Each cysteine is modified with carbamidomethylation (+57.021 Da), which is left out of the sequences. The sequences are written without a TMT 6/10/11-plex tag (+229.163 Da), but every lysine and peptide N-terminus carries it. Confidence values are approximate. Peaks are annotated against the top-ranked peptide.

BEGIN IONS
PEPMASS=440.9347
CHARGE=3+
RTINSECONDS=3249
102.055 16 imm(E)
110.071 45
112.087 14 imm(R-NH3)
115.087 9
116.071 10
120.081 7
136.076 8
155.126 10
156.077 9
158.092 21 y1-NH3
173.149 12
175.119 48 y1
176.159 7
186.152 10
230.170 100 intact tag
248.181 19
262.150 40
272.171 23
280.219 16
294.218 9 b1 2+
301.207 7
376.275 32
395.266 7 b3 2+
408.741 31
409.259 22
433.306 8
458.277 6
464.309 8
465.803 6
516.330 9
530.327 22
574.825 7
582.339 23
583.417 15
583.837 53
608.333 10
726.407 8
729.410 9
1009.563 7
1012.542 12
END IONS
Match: KTTDELR 30%

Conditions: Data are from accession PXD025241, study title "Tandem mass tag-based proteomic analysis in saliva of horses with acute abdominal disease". The biological source of the sample is Equus caballus. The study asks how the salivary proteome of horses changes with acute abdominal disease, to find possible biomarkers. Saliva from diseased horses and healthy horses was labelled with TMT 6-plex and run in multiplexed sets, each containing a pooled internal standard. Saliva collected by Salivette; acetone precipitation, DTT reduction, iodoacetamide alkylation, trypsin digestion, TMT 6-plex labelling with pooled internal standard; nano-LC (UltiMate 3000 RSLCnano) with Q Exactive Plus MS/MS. Conditions of this sample: material: saliva; mixed conditions: acute abdominal disease and healthy horses with pooled internal standard. Protein cleavage by trypsin. Instrument used: Q Exactive Plus.